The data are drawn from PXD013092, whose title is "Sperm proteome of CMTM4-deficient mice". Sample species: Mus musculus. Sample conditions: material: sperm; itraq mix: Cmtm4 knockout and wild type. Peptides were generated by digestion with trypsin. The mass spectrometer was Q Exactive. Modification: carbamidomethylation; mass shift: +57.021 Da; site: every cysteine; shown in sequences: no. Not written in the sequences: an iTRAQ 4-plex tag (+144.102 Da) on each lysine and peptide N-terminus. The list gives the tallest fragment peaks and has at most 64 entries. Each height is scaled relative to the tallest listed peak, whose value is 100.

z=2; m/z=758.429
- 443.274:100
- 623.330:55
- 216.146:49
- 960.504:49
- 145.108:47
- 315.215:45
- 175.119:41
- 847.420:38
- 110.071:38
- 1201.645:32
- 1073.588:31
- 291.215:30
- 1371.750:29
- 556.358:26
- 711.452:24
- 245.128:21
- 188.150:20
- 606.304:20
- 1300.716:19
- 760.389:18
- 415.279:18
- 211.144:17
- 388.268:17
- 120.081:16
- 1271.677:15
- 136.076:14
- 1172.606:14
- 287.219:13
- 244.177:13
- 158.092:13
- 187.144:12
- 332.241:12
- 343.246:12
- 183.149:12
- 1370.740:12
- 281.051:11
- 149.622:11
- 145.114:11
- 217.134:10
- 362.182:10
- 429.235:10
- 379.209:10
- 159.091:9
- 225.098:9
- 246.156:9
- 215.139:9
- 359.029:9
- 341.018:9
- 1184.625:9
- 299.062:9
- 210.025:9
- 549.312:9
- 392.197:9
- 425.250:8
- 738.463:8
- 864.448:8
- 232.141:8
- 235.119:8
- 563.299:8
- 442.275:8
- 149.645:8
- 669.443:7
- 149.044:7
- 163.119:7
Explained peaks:
imm H 110.071
imm F 120.081
cleaved tag 145.108
y1-NH3 158.092
y1 175.119
a1 188.150
b1 216.146
PF-CO internal 217.134
SH internal 225.098
y2 232.141
HP internal 235.119
PF internal 245.128
a2 287.219
b2 315.215
y3-NH3 362.182
y3 379.209
PFF internal 392.197
a3 415.279
b3 443.274
b4 556.358
y5-NH3 606.304
y5 623.330
b5 669.443
b6-H2O 738.463
y6 760.389
y7 847.420
y8 960.504
y9 1073.588
y10-NH3 1184.625
y10 1201.645
y11 1300.716
Peptide candidates:
- AVQIISHPFFGR: 99%
Modifications: only the fixed ones; Chemical formula: C69[13C]3H110N19[15N]O16; Monoisotopic mass: 1514.8480 Da; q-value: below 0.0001; From protein: ER degradation-enhancing alpha-mannosidase-like protein 3 (Edem3, Q2HXL6); Position in protein: 650-661; Precursor neutral mass: 1514.843 Da; Residues whose order the peaks leave open: P8-F9